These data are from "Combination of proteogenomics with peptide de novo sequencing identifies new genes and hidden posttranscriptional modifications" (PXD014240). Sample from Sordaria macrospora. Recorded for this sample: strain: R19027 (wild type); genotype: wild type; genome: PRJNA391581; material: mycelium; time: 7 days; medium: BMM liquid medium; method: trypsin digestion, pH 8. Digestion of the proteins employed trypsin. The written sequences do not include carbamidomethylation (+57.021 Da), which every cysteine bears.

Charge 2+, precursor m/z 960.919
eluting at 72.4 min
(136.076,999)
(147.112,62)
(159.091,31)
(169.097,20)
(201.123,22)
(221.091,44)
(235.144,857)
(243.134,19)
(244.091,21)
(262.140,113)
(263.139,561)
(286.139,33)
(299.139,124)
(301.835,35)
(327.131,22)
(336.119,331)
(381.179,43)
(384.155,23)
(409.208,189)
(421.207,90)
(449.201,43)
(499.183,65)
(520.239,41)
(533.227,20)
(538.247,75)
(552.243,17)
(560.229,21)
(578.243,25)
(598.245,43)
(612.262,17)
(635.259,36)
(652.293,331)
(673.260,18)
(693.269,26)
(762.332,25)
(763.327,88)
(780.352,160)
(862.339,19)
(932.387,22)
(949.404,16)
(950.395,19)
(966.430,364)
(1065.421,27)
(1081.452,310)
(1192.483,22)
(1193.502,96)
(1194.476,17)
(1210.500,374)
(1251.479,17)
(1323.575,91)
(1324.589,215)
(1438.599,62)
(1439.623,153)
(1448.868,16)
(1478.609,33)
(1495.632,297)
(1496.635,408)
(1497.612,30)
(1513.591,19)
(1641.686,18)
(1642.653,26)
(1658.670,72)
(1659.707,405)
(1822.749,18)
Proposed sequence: VYYGDLEDWQNEFDK (confidence 99%)
Modifications: none
Chemical formula: C88H117N19O30
Calculated monoisotopic mass: 1919.8214 Da
Matched intensity: 87%
Backbone bonds with an ion: 13 of 14
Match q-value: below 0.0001
Precursor neutral mass: 1919.823 Da
Order not shown by the fragments: V1-Y2
Fragment matches:
y1: 147.112
y2: 262.140
y3: 409.208
y4: 538.247
y5: 652.293
y6: 780.352
y7: 966.430
y8: 1081.452
y9: 1210.500
y10: 1323.575
y11: 1438.599
y12: 1495.632
y13: 1658.670
b2: 263.139
b5: 598.245
b13: 1659.707
y4-18: 520.239
y5-17: 635.259
y6-18: 762.332
y6-17: 763.327
y7-17: 949.404
y9-18: 1192.483
y12-17: 1478.609
b13-18: 1641.686
b13-17: 1642.653
a2: 235.144
int(YG): 221.091
int(LE): 243.134
int(NE): 244.091
int(GDL): 286.139
int(YY-28): 299.139
int(YY): 327.131
int(YGD): 336.119
int(YYG): 384.155
int(YGDL): 449.201
int(YYGD): 499.183
imm(Y): 136.076
imm(W): 159.091
y12 isotope: 1496.635